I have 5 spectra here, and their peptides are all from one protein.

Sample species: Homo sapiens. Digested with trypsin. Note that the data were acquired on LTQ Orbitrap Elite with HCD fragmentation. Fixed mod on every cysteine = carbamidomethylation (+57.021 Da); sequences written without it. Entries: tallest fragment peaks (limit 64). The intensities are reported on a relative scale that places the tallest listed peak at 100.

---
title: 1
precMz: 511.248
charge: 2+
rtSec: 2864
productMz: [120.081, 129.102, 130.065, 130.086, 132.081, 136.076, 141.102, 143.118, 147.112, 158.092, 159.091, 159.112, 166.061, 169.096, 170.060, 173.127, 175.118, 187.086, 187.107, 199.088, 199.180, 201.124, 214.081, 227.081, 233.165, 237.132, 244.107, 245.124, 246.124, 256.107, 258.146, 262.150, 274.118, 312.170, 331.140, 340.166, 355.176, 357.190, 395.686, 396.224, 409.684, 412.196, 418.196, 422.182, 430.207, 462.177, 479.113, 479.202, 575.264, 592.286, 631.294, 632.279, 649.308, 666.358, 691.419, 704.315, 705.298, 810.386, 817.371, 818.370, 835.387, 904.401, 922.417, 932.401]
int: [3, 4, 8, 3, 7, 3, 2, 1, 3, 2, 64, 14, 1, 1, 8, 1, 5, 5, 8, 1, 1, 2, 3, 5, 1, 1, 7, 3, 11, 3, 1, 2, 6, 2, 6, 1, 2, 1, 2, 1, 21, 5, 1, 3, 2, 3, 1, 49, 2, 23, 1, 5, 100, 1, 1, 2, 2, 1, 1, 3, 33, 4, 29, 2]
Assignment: VSWGIGCSR
Confidence: high
Fragment matches: 158.092: y1-NH3, 159.091: imm. W, 159.112: a2, 169.096: b2-H2O, 175.118: y1, 187.107: b2, 244.107: int. WG, 245.124: y2-NH3, 246.124: int. SW-CO, 256.107: int. SW-H2O, 262.150: y2, 274.118: int. SW, 331.140: int. SWG, 355.176: b3-H2O, 357.190: int. WGI, 409.684: y7-NH3 2+, 412.196: b4-H2O, 418.196: y7 2+, 422.182: y3, 430.207: b4, 462.177: y4-NH3, 479.202: y4, 575.264: y5-NH3, 592.286: y5, 631.294: y6-H2O, 632.279: y6-NH3, 649.308: y6, 817.371: y7-H2O, 835.387: y7, 904.401: y8-H2O, 922.417: y8

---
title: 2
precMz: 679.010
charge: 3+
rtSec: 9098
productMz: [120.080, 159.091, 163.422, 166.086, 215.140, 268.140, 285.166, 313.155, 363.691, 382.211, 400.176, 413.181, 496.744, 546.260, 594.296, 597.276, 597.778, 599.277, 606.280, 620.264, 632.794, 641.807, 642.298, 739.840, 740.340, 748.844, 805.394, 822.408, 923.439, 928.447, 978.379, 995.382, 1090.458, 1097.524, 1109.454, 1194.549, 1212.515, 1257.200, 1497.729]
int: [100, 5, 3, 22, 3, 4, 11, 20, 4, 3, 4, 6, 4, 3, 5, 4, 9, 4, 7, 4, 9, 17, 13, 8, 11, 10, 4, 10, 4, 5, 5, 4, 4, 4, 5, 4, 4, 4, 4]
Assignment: QRPPDLDTSSNAVDLLFF
Confidence: high
Fragment matches: 120.080: imm. F, 166.086: y1, 268.140: b2-NH3, 285.166: b2, 313.155: y2, 496.744: b9-H2O 2+, 594.296: b5, 597.276: b11-H2O 2+, 597.778: b11-NH3 2+, 606.280: b11 2+, 632.794: b12-H2O 2+, 641.807: b12 2+, 739.840: b14-H2O 2+, 740.340: b14-NH3 2+, 748.844: b14 2+, 805.394: b15 2+, 822.408: b7, 1097.524: b10, 1194.549: b11-NH3

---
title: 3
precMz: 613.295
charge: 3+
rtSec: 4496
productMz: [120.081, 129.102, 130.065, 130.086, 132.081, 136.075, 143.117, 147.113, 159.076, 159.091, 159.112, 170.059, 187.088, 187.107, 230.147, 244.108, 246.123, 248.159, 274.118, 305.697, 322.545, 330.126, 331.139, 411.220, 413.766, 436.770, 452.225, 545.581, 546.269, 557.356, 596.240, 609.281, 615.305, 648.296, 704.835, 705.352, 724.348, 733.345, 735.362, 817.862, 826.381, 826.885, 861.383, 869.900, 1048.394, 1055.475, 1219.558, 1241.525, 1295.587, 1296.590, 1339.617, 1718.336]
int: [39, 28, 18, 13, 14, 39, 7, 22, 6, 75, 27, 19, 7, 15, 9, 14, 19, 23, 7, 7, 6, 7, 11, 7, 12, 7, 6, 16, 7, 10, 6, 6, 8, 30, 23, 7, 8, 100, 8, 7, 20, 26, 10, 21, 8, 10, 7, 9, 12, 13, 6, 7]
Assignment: VSWGIGCSRGYGFYTK
Confidence: high
Fragment matches: 120.081: imm. F, 129.102: y1-H2O, 130.086: y1-NH3, 136.075: imm. Y, 147.113: y1, 159.091: imm. W, 159.112: a2, 187.107: b2, 230.147: y2-H2O, 244.108: int. WG, 246.123: int. SW-CO, 248.159: y2, 274.118: int. SW, 331.139: int. SWG, 411.220: y3, 615.305: y5, 648.296: y11 2+, 704.835: y12 2+, 724.348: y13-H2O 2+, 733.345: y13 2+, 817.862: y14-NH3 2+, 826.381: y14 2+, 826.885: y14 2+ M+1, 861.383: y15-NH3 2+, 869.900: y15 2+, 1295.587: y11, 1296.590: y11 M+1

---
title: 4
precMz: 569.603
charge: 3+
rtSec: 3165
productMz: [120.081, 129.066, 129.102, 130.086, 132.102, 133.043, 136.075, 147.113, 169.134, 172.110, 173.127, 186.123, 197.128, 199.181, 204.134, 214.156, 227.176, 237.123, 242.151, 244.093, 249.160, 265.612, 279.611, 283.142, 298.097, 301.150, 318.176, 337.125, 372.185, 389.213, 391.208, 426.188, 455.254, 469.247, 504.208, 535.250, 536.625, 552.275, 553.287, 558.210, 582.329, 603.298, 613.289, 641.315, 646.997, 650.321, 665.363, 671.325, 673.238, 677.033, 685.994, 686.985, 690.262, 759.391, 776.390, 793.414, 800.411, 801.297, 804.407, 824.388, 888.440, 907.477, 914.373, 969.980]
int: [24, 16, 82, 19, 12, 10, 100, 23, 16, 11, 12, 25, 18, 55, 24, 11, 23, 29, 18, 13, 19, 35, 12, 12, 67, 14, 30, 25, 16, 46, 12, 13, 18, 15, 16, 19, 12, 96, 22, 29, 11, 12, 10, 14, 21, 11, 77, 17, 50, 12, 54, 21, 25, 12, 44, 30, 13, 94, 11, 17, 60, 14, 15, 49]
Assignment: HCPYDQLQIYANGK
Confidence: high
Fragment matches: 129.102: y1-H2O, 130.086: y1-NH3, 133.043: imm. C(cam), 136.075: imm. Y, 147.113: y1, 186.123: y2-H2O, 204.134: y2, 214.156: int. QL-CO, 242.151: int. QL, 244.093: int. DQ, 279.611: b4 2+, 298.097: b2, 301.150: y3-NH3, 318.176: y3, 337.125: b5 2+, 372.185: y4-NH3, 389.213: y4, 504.208: int. PYDQ, 535.250: y5-NH3, 552.275: y5, 558.210: b4, 665.363: y6, 673.238: b5, 776.390: y7-NH3, 793.414: y7, 801.297: b6, 914.373: b7

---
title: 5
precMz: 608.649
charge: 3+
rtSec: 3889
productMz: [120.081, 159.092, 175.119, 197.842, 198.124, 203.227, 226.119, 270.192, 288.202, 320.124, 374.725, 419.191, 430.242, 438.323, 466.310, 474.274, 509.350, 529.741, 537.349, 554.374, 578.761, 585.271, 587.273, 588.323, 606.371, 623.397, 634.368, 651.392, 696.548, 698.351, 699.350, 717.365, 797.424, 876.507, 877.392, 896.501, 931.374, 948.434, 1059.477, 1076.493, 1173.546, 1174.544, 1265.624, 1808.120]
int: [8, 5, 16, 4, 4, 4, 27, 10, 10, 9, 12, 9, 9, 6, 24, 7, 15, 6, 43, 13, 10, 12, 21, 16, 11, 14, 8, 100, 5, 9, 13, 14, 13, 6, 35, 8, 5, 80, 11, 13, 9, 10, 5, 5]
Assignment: RLPVANPQACENWLR
Confidence: high
Fragment matches: 159.092: imm. W, 175.119: y1, 198.124: int. PQ-CO, 226.119: int. PQ, 270.192: b2, 288.202: y2, 374.725: b7 2+, 430.242: b8-NH3 2+, 466.310: b4, 509.350: a5, 529.741: y8-H2O 2+, 537.349: b5, 578.761: y9-NH3 2+, 587.273: y9 2+, 588.323: y4, 623.397: a6, 634.368: b6-NH3, 651.392: b6, 699.350: y5-H2O, 717.365: y5, 876.507: b8, 877.392: y6, 948.434: y7, 1076.493: y8, 1173.546: y9, 1174.544: y9 M+1

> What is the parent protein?
Complement C1r subcomponent (C1R, P00736).

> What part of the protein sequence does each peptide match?
HCPYDQLQIYANGK (249-262), QRPPDLDTSSNAVDLLFF (271-288), RLPVANPQACENWLR (611-625), VSWGIGCSR (674-682), VSWGIGCSRGYGFYTK (674-689).

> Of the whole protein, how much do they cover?
In residues: 63 of 705, or 9%.